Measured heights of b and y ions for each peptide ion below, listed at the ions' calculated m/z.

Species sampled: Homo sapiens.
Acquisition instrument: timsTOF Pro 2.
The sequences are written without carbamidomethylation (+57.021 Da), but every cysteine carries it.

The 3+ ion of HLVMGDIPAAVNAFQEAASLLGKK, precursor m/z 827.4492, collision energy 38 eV
<peaks>
251.1503 [0.54] b2
332.2292 [0.62] y3
350.2187 [0.33] b3
383.6995 [0.46] b7^2
432.2258 [0.25] b8^2
445.3133 [0.46] y4
467.7444 [0.21] b9^2
481.2592 [0.54] b4
503.2629 [0.65] b10^2
522.8060 [0.29] y10^2
552.7972 [0.35] b11^2
558.3973 [0.14] y5
596.3402 [1.00] y11^2
609.8186 [0.22] b12^2
631.8588 [0.25] y12^2
645.3372 [0.38] b13^2
645.4294 [0.37] y6
653.3076 [0.31] b6
688.8802 [0.26] y13^2
716.4665 [0.26] y7
718.8714 [0.18] b14^2
766.3916 [0.50] b7
787.5036 [0.46] y8
857.9780 [0.82] y17^2
916.5462 [0.41] y9
918.4591 [0.18] b18^2
934.4815 [0.47] b9
1005.5186 [0.33] b10
1044.6047 [0.23] y10
1104.5870 [0.23] b11
1115.5986 [0.08] y22^2
1172.1406 [0.29] y23^2
1191.6732 [0.20] y11
1262.7103 [0.24] y12
1289.6671 [0.07] b13
1376.7533 [0.22] y13
1546.8588 [0.09] y15
</peaks>

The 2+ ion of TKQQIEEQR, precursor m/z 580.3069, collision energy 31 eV
<peaks>
358.2085 [0.93] b3
432.2201 [0.41] y3
486.2671 [0.50] b4
561.2627 [0.96] y4
674.3468 [1.00] y5
930.4639 [0.50] y7
</peaks>

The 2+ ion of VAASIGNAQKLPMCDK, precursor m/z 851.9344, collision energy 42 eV
<peaks>
242.1499 [1.00] b3
262.1397 [0.15] y2
329.1819 [0.55] b4
422.1704 [0.28] y3
442.2660 [0.31] b5
499.2875 [0.60] b6
553.2109 [0.29] y4
613.3304 [0.73] b7
650.2637 [0.76] y5
684.3675 [0.46] b8
763.3477 [0.33] y6
812.4261 [0.79] b9
891.4427 [0.24] y7
940.5211 [0.70] b10
1019.5012 [0.54] y8
1053.6051 [0.25] b11
1090.5383 [0.29] y9
1204.5813 [0.11] y10
1261.6028 [0.11] y11
1281.6984 [0.52] b13
1374.6868 [0.26] y12
1556.7560 [0.26] b15
</peaks>

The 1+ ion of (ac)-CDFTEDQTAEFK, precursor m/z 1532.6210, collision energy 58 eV
<peaks>
423.2238 [0.27] y3
465.1439 [0.71] b3
566.1915 [0.25] b4
595.3086 [0.44] y5
723.3672 [0.50] y6
838.3941 [0.21] y7
967.4367 [0.44] y8
1039.3673 [0.83] b8
1215.5529 [1.00] y10
1239.4470 [0.52] b10
</peaks>